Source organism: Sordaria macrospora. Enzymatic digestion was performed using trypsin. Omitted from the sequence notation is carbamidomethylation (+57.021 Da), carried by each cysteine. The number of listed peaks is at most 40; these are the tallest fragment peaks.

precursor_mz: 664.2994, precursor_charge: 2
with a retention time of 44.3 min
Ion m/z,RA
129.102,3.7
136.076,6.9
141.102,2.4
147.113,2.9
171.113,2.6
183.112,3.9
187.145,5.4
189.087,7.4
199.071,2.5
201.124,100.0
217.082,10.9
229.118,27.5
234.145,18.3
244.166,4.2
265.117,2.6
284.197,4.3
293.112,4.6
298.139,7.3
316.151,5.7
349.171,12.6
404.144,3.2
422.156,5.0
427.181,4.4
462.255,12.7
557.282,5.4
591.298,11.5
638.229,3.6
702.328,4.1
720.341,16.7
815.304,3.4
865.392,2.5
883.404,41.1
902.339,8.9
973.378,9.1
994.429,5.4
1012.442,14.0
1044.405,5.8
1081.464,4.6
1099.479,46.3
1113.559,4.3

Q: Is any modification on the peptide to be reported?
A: No modification to report.

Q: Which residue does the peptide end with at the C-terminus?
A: Lysine (K)

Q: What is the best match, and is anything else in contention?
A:
1. DLSEYEELDSK 99%

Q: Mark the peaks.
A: 147.113 = y1; 234.145 = y2; 349.171 = y3; 462.255 = y4; 591.298 = y5; 720.341 = y6; 883.404 = y7; 1012.442 = y8; 1099.479 = y9; 229.118 = b2; 316.151 = b3; 129.102 = y1-H2O; 702.328 = y6-H2O; 865.392 = y7-H2O; 994.429 = y8-H2O; 1081.464 = y9-H2O; 298.139 = b3-H2O; 427.181 = b4-H2O; 201.124 = a2; 189.087 = int(SE-CO); 199.071 = int(SE-H2O); 217.082 = int(SE); 265.117 = int(EY-CO); 293.112 = int(EY); 404.144 = int(EYE-H2O); 422.156 = int(EYE); 136.076 = immonium Y

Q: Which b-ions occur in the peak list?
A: b2 and b3.